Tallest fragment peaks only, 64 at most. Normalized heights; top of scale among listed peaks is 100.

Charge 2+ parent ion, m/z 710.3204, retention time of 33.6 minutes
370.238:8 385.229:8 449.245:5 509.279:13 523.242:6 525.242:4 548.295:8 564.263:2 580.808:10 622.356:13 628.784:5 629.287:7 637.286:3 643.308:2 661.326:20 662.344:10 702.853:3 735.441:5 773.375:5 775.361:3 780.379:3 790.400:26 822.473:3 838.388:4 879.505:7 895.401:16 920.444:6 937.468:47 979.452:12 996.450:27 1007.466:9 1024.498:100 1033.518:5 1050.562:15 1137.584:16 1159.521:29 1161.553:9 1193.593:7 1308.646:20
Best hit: YPYTGSLDC(pam)AMK
Confidence in the match: 70%
Other candidates: none of these [30%]
Interpreted peaks:
523.24  y4
838.39  y7
895.40  y8
996.45  y9
1159.52  y10
628.78  y11^2
525.24  b4
629.29  y11^2 13C

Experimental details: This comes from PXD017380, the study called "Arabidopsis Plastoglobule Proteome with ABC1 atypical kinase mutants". Origin (species): Arabidopsis thaliana. Thylakoids pelleted from leaf homogenate; plastoglobules released by sonication and floated on sucrose, lyophilized; SDS-PAGE, lanes cut into 7 or 9 slices, in-gel trypsin digestion; label-free nano-LC-MS/MS on Q Exactive. Recorded for this sample: strain: Col-0; time: 2.5 weeks growth; medium: soil, 16 hour photoperiod. The digesting enzyme was trypsin. Measurements were performed with Q Exactive as the instrument.